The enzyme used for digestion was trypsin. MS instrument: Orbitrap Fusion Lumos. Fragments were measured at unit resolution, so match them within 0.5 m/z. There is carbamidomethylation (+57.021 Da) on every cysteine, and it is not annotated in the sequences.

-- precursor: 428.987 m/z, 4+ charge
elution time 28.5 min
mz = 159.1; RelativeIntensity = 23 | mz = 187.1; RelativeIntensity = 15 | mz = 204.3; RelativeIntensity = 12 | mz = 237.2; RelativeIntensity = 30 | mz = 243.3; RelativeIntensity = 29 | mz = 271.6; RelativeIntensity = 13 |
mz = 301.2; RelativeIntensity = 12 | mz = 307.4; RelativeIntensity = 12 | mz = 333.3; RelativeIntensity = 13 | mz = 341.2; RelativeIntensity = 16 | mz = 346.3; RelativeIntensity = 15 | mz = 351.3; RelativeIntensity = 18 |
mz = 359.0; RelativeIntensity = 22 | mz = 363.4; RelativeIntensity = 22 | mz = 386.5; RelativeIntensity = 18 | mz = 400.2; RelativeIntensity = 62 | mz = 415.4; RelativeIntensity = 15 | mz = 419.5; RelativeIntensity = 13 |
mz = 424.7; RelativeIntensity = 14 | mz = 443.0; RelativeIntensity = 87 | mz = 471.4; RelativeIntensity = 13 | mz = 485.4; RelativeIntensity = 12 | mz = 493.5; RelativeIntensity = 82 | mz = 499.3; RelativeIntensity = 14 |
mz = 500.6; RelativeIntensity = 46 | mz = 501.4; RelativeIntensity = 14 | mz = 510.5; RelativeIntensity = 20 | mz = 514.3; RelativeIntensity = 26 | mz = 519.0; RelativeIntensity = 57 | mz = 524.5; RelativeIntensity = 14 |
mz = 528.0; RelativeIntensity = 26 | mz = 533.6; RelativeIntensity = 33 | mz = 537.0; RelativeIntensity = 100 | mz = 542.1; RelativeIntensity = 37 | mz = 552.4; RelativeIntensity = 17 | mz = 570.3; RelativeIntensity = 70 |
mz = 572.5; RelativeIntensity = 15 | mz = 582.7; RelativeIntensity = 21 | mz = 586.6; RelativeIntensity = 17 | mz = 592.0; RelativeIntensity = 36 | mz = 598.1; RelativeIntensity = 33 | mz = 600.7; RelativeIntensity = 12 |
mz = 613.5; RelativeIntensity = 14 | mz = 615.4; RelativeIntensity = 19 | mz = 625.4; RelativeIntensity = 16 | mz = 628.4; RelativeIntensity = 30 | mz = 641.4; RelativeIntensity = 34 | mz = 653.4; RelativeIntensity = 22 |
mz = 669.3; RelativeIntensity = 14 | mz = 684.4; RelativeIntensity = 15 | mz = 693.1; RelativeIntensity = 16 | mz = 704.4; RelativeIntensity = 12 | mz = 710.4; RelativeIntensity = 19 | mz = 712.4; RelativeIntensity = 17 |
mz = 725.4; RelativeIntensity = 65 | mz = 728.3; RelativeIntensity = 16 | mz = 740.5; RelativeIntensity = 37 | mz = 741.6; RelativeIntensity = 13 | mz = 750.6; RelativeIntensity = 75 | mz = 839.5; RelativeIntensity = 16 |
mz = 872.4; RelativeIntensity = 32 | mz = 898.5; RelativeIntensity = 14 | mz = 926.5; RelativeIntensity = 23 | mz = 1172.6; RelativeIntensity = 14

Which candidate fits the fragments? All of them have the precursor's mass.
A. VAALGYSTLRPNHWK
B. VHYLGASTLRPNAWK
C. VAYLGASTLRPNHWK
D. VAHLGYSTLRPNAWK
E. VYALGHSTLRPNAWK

Answer: B (VHYLGASTLRPNAWK). Matches (b and y ions) = 4 for A, 16 for B, 4 for C, 11 for D and 11 for E.

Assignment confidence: 0.99
Annotated peaks:
537.0 y9^2
443.0 y7^2
493.5 y8^2
570.3 b5
400.2 b3
641.4 b6
237.2 b2
528.0 y9-18^2
159.1 immonium W
615.4 y5
710.4 b7-18
552.4 b5-18
728.3 b7
572.5 y10^2
415.4 b8^2
424.7 parent-18^4
333.3 y2
600.7 y11^2